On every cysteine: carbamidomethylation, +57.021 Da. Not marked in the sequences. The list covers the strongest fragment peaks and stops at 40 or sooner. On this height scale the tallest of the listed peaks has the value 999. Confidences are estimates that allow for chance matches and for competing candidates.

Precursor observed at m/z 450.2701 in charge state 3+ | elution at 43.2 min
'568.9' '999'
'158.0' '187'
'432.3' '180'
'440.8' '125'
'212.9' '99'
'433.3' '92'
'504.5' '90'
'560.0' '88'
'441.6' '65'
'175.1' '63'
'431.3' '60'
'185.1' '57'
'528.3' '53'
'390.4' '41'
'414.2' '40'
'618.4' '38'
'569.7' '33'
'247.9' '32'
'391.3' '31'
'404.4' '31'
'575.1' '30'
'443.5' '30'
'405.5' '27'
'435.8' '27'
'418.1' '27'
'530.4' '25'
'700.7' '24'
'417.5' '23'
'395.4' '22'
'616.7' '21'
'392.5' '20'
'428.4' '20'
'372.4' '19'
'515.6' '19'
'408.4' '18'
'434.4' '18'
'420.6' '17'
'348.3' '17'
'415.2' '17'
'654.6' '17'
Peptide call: LVEVAHGLLLER, probability 99%
Formula: C61H105N17O17 | Theoretical neutral mass: 1347.7874 Da | Explained intensity: 58% | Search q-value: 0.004 | Source protein: Guanine nucleotide-binding beta subunit-like protein (Tb11.02.2510, Q385S8) | Observed mass: 1347.788 Da | Residues whose order the peaks leave open: V4-L8, L9-E11
Marked peaks:
* 158.0 = y1-17
* 175.1 = y1
* 185.1 = a2
* 212.9 = b2
* 504.5 = y9^2
* 530.4 = y4
* 560.0 = y10-18^2
* 568.9 = y10^2
* 618.4 = y11^2

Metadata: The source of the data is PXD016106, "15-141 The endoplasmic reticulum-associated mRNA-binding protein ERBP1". In terms of species, the sample is from Trypanosoma brucei. Recorded for this sample: material: bloodstream-form cells, affinity-purified protein complexes; extract: tandem affinity purification eluate. Enzyme used for proteolysis: trypsin. Measured on LTQ Orbitrap (CID). Low-resolution MS/MS; allow 0.5 m/z on fragment masses.